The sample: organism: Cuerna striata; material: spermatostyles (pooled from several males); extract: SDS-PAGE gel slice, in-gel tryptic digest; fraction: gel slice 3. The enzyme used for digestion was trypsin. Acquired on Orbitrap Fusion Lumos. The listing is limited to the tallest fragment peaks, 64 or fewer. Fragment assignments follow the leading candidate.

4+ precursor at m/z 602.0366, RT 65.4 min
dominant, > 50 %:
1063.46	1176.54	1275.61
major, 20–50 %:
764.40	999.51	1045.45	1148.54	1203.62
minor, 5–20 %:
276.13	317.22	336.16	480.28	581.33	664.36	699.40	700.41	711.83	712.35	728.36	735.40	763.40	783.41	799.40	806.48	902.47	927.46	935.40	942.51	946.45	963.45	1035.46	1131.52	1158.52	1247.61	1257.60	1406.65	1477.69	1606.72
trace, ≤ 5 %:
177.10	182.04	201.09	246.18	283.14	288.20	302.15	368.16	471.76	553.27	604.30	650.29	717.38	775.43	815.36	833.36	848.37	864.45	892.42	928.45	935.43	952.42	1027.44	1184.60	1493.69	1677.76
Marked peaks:
m/z 201.09: int. AE
m/z 246.18: y2
m/z 317.22: y3
m/z 336.16: int. TYA
m/z 368.16: b3
m/z 480.28: y4
m/z 581.33: y5
m/z 664.36: y6-CH4SO
m/z 728.36: y6
m/z 735.40: y7-CH4SO
m/z 799.40: y7
m/z 848.37: b7
m/z 864.45: y8-CH4SO
m/z 928.45: y8
m/z 935.40: b8
m/z 1035.46: a9
m/z 1045.45: b9-H2O
m/z 1063.46: b9
m/z 1148.54: a10
m/z 1158.52: b10-H2O
m/z 1176.54: b10
m/z 1247.61: a11
m/z 1257.60: b11-H2O
m/z 1275.61: b11
m/z 1406.65: b12
m/z 1477.69: b13
m/z 1606.72: b14
m/z 1677.76: b15
Match: TEHTQNHSQIVMAEAM[+15.9949]TYAVK (very strong, 98%)
Formula: C101H161N29O35S2
Theoretical neutral mass: 2404.1151 Da
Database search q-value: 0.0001
From protein: Cytosol aminopeptidase (g.23098, A0A1B6G7K8)
Position in protein: 346-366
Observed mass: 2404.117 Da